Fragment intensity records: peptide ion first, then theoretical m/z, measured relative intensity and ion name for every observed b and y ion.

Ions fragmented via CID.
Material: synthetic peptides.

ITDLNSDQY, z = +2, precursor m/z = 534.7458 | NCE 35
```text
• 182.081[474] "y1"
• 215.139[31] "b2"
• 310.140[108] "y2"
• 330.166[75] "b3"
• 425.167[277] "y3"
• 443.250[488] "b4"
• 512.199[769] "y4"
• 557.293[618] "b5"
• 626.242[295] "y5"
• 644.325[257] "b6"
• 739.326[42] "y6"
• 759.352[177] "b7"
• 854.353[60] "y7"
• 887.411[1000] "b8"
• 955.400[10] "y8"
```

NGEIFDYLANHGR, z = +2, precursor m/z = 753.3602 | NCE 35
```text
• 232.140[35] "y2"
• 301.114[286] "b3"
• 334.185[11] "y6++"
• 369.199[149] "y3"
• 414.198[114] "b4"
• 415.717[30] "y7++"
• 473.230[25] "y8++"
• 483.242[311] "y4"
• 546.765[154] "y9++"
• 554.279[514] "y5"
• 561.267[33] "b5"
• 603.307[366] "y10++"
• 637.794[8] "b11++"
• 666.304[24] "b12++"
• 667.363[417] "y6"
• 667.828[417] "y11++"
• 676.294[143] "b6"
• 696.339[158] "y12++"
• 830.427[693] "y7"
• 839.357[81] "b7"
• 945.454[543] "y8"
• 952.441[96] "b8"
• 1023.478[83] "b9"
• 1092.522[1000] "y9"
• 1137.521[28] "b10"
• 1205.606[246] "y10"
• 1274.580[104] "b11"
• 1331.601[42] "b12"
• 1334.649[9] "y11"
• 1391.670[1] "y12"
```

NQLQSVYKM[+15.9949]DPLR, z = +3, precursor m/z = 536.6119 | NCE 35
```text
• 175.119[6] "y1"
• 193.132[2] "y3++"
• 243.109[111] "b2"
• 288.203[3] "y2"
• 324.163[3] "y5++"
• 356.193[42] "b3"
• 385.256[72] "y3"
• 388.210[30] "y6++"
• 469.742[65] "y7++"
• 481.259[5] "b8++"
• 484.251[16] "b4"
• 500.283[24] "y4"
• 519.276[97] "y8++"
• 562.792[87] "y9++"
• 571.283[3] "b5"
• 612.290[59] "b10++"
• 626.821[246] "y10++"
• 647.318[23] "y5"
• 660.816[2] "b11++"
• 670.352[7] "b6"
• 683.363[1000] "y11++"
• 717.358[7] "b12++"
• 747.393[28] "y12++"
• 775.413[1] "y6"
• 833.415[8] "b7"
• 938.476[1] "y7"
• 961.510[2] "b8"
• 1037.545[1] "y8"
• 1124.577[1] "y9"
• 1223.573[1] "b10"
```

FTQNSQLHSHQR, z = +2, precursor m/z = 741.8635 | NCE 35
```text
• 249.123[29] "b2"
• 303.178[112] "y2"
• 377.182[29] "b3"
• 440.236[269] "y3"
• 453.239[10] "y7++"
• 496.755[19] "y8++"
• 522.249[16] "b9++"
• 527.268[775] "y4"
• 553.776[119] "y9++"
• 578.257[53] "b5"
• 617.805[139] "y10++"
• 664.327[1000] "y5"
• 668.329[177] "y11++"
• 706.315[122] "b6"
• 777.411[374] "y6"
• 819.400[122] "b7"
• 905.470[237] "y7"
• 956.458[411] "b8"
• 992.502[169] "y8"
• 1043.490[244] "b9"
• 1106.545[135] "y9"
• 1180.549[99] "b10"
• 1308.608[140] "b11"
```

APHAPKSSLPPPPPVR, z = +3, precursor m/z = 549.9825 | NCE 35
```text
• 169.097[7] "b2"
• 175.119[9] "y1"
• 186.124[4] "y3++"
• 189.100[2] "b4++"
• 234.650[20] "y4++"
• 274.187[10] "y2"
• 283.176[59] "y5++"
• 306.156[14] "b3"
• 331.703[101] "y6++"
• 345.190[17] "b7++"
• 371.240[22] "y3"
• 377.193[32] "b4"
• 380.229[1000] "y7++"
• 445.248[224] "b9++"
• 468.293[60] "y4"
• 474.246[39] "b5"
• 480.287[26] "y9++"
• 523.803[56] "y10++"
• 565.346[125] "y5"
• 590.827[49] "b12++"
• 602.341[17] "b6"
• 636.377[60] "y12++"
• 639.354[11] "b13++"
• 662.398[243] "y6"
• 671.896[45] "y13++"
• 689.373[10] "b7"
• 737.414[26] "b15++"
• 740.425[57] "y14++"
• 759.451[112] "y7"
• 776.405[13] "b8"
• 872.535[31] "y8"
• 889.489[352] "b9"
• 959.567[3] "y9"
• 986.542[15] "b10"
• 1374.753[1] "b14"
• 1473.821[3] "b15"
```

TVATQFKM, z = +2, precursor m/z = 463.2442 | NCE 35
```text
• 150.058[219] "y1"
• 201.123[274] "b2"
• 272.160[36] "b3"
• 277.144[11] "y4++"
• 278.153[30] "y2"
• 363.186[21] "y6++"
• 373.208[18] "b4"
• 412.720[10] "y7++"
• 425.222[51] "y3"
• 501.267[24] "b5"
• 553.280[35] "y4"
• 648.335[49] "b6"
• 654.328[93] "y5"
• 725.365[1000] "y6"
• 776.430[147] "b7"
• 824.433[5] "y7"
```

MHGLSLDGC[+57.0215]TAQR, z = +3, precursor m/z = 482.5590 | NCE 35
```text
• 175.119[106] "y1"
• 187.611[30] "y3++"
• 220.110[3] "b4++"
• 238.135[168] "y4++"
• 263.626[13] "b5++"
• 269.107[33] "b2"
• 303.178[265] "y2"
• 318.150[55] "y5++"
• 320.168[66] "b6++"
• 326.128[10] "b3"
• 346.661[163] "y6++"
• 374.215[381] "y3"
• 377.681[193] "b7++"
• 404.174[127] "y7++"
• 406.192[227] "b8++"
• 439.212[68] "b4"
• 460.716[102] "y8++"
• 475.262[1000] "y4"
• 486.207[37] "b9++"
• 526.244[52] "b5"
• 536.731[92] "b10++"
• 572.250[125] "b11++"
• 589.285[7] "y11++"
• 635.293[104] "y5"
• 636.279[249] "b12++"
• 639.328[119] "b6"
• 692.314[85] "y6"
• 754.355[173] "b7"
• 807.341[51] "y7"
• 811.377[43] "b8"
• 971.407[61] "b9"
• 1072.455[4] "b10"
```

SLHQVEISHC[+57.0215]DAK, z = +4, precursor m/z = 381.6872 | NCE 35
```text
• 147.113[50] "y1"
• 167.092[3] "y3++"
• 201.123[210] "b2"
• 218.150[391] "y2"
• 233.624[19] "b4++"
• 247.107[27] "y4++"
• 277.466[40] "y7+++"
• 283.158[71] "b5++"
• 315.637[108] "y5++"
• 320.480[45] "y8+++"
• 333.177[5] "y3"
• 338.182[140] "b3"
• 344.514[57] "b9+++"
• 347.680[114] "b6++"
• 353.503[117] "y9+++"
• 359.153[194] "y6++"
• 396.189[21] "y10+++"
• 397.857[21] "b10+++"
• 404.222[35] "b7++"
• 415.695[539] "y7++"
• 436.200[626] "b11+++"
• 441.875[1000] "y11+++"
• 459.879[28] "b12+++"
• 466.241[96] "b4"
• 479.570[311] "y12+++"
• 480.216[504] "y8++"
• 493.208[92] "y4"
• 516.267[291] "b9++"
• 529.750[55] "y9++"
• 565.309[76] "b5"
• 593.780[22] "y10++"
• 596.282[8] "b10++"
• 630.266[25] "y5"
• 653.796[29] "b11++"
• 662.309[9] "y11++"
• 689.314[1] "b12++"
• 694.352[52] "b6"
• 717.298[22] "y6"
• 807.436[1] "b7"
• 830.383[1] "y7"
• 894.468[1] "b8"
```

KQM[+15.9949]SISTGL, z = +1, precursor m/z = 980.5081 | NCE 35
```text
• 377.203[54] "y4"
• 404.196[123] "b3"
• 490.287[37] "y5"
• 491.228[109] "b4"
• 577.319[46] "y6"
• 604.312[1000] "b5"
• 691.344[438] "b6"
• 724.355[170] "y7"
• 792.392[909] "b7"
• 849.413[463] "b8"
• 852.413[369] "y8"
```